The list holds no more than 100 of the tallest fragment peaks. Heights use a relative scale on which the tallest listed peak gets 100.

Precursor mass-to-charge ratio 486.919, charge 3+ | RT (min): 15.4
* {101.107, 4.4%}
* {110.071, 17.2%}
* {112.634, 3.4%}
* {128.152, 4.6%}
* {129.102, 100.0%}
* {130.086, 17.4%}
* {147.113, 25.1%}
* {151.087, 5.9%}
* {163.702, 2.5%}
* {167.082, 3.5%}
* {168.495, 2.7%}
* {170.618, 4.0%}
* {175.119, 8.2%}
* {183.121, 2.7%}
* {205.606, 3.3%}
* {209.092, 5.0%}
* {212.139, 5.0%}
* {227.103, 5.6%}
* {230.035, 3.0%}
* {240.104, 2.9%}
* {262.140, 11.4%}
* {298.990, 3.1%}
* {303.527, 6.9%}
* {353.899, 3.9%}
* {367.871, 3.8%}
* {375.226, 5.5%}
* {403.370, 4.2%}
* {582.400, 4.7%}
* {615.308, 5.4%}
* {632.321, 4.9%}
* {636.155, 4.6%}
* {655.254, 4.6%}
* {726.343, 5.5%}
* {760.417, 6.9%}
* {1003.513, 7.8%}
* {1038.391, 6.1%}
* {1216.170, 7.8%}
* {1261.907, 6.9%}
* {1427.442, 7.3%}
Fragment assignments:
101.107,a1
129.102,y1-H2O
130.086,y1-NH3
147.113,y1
212.139,b2-H2O
262.140,y2
375.226,y3
615.308,y10++
632.321,y5
726.343,internal-PENEKQ
760.417,y6
1003.513,y8
Suggested sequence: KTPENEKQEIDK
Confidence in the match: very strong, 99%
Competing matches: none found
Modifications: none; Molecular formula: C61H103N17O24; Backbone bonds with an ion: 7 of 11; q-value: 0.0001; Neutral mass: 1457.735 Da; Residues whose order the peaks leave open: K1-T2, P3-E4, N5-E6, Q8-E9

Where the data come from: Source species: Schistosoma mansoni. The sample: material: esophageal fragment; time: adult, 45 days after mouse infection. The enzyme used for digestion was trypsin.